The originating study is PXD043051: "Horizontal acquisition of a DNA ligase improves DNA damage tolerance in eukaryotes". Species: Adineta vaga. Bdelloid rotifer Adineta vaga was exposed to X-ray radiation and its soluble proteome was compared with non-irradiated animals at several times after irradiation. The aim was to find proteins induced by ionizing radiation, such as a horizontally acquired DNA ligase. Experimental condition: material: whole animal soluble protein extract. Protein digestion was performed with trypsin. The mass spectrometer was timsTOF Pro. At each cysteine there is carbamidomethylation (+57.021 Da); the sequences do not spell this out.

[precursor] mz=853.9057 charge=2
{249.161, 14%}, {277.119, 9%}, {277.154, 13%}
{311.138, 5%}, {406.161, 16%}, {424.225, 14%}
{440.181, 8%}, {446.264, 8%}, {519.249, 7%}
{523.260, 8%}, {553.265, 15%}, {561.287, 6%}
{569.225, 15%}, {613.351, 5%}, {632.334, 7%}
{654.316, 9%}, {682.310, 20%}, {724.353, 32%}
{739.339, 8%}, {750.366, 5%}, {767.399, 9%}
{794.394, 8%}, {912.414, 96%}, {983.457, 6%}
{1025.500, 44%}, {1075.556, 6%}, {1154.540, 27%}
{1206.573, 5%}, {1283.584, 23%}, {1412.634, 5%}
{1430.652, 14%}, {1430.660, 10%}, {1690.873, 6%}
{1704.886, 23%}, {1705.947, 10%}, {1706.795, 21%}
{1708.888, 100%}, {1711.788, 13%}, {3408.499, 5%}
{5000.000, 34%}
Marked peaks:
ion	m/z
y4+	446.264
y5+ +D	561.287
y6+ +Y	724.353
y8+ +GM	912.414
y9+ +L	1025.500
y10+ +E	1154.540
y11+ +E	1283.584
y12+ +F	1430.652
b2+ +LY	277.154
b3+ +F	424.225
b4+ +E	553.265
b5+ +E	682.310
b8+ +LGM	983.457
y12-H2O+	1412.634
a2+	249.161
a5+	654.316
p+	1706.795
int(FE)	277.119
int(YF)	311.138
int(FEE)	406.161
int(YFE)	440.181
int(FEEL)	519.249
int(YFEE)	569.225
Best match: LYFEELGMYDEGIK 99%
Mods: none
Formula: C79H115N15O25S
Calculated mass: 1705.7909 Da
Precursor error: +3.5 ppm
Cleavages seen: 8 of 13
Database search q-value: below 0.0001
Observed mass: 1705.797 Da
Residues whose order the peaks leave open: L1-Y2, G7-M8, E11-K14